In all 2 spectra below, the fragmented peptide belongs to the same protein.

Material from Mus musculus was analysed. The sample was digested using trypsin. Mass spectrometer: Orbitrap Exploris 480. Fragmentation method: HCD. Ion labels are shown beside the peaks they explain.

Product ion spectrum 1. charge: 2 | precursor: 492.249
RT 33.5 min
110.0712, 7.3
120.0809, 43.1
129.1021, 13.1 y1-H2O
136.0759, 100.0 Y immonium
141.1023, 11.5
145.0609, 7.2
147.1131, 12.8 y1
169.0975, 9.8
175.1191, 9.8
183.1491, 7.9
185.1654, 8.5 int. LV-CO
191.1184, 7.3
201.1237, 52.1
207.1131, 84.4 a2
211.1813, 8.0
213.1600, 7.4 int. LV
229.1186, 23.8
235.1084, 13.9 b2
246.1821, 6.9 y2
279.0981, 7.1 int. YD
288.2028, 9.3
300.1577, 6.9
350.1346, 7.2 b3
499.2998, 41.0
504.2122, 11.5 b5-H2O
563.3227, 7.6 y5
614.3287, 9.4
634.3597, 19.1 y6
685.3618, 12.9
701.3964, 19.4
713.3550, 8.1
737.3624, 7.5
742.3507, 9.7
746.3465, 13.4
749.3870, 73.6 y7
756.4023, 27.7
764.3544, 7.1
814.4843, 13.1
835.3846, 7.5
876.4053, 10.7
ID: AYDATCLVK
Confidence in the match: 0.99

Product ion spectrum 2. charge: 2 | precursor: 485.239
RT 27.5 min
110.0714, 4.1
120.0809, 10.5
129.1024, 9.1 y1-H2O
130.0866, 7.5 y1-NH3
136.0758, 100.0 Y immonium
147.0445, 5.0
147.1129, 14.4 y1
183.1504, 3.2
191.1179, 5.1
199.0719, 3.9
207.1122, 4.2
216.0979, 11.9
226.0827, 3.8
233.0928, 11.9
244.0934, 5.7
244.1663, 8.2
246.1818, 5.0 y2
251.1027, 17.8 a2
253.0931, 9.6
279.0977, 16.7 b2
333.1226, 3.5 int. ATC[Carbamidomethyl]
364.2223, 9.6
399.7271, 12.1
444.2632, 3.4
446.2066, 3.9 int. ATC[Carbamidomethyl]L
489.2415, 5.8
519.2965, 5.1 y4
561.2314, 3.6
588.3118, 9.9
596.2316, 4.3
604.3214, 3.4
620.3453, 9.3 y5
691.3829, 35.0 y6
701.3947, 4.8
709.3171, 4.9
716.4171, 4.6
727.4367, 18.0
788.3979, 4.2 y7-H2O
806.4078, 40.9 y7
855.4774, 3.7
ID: YDATC[Carbamidomethyl]LVK
Confidence in the match: 0.99

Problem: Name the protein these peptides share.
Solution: S-formylglutathione hydrolase (Esd, Q9R0P3).

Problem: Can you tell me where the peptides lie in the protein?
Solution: AYDATCLVK (201-209), YDATCLVK (202-209).

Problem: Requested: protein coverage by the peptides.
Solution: Of the 282 residues in the protein, the peptides cover 9, or 3%.